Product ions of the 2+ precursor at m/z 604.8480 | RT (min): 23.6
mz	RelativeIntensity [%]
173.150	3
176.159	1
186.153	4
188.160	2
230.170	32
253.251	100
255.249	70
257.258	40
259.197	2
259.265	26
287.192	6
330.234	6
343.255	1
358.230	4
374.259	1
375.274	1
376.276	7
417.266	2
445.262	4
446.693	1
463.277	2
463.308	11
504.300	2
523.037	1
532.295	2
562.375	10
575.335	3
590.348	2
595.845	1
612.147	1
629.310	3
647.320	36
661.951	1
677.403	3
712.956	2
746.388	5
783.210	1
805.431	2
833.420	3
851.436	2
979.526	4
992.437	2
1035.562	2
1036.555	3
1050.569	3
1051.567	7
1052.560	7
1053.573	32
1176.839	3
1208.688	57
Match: (+229.16)-GASSDVSK(+229.16)
Posterior probability: 99%
Modified residues: a TMT 6/10/11-plex tag on the N-terminus and a TMT 6/10/11-plex tag on K8
Mass error: +0.0 ppm
Intensity explained: 37%
Bond coverage: 7 of 7
Measured neutral mass: 1207.681 Da
Annotation: y1 = 376.276, y2 = 463.308, y3 = 562.375, y4 = 677.403, b1 = 287.192, b2 = 358.230, b3 = 445.262, b4 = 532.295, b5 = 647.320, b6 = 746.388, b7 = 833.420, b5-H2O = 629.310, a1 = 259.197, a2 = 330.234, a3 = 417.266, a4 = 504.300, a7 = 805.431, parent-H2O++ = 595.845, parent = 1208.688, whole tag = 230.170

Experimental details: Source organism: Lathyrus oleraceus subsp. oleraceus. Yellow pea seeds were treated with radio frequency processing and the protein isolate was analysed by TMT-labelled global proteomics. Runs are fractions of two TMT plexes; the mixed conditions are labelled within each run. Peptides were produced with trypsin as the protease. Data acquired on Q Exactive.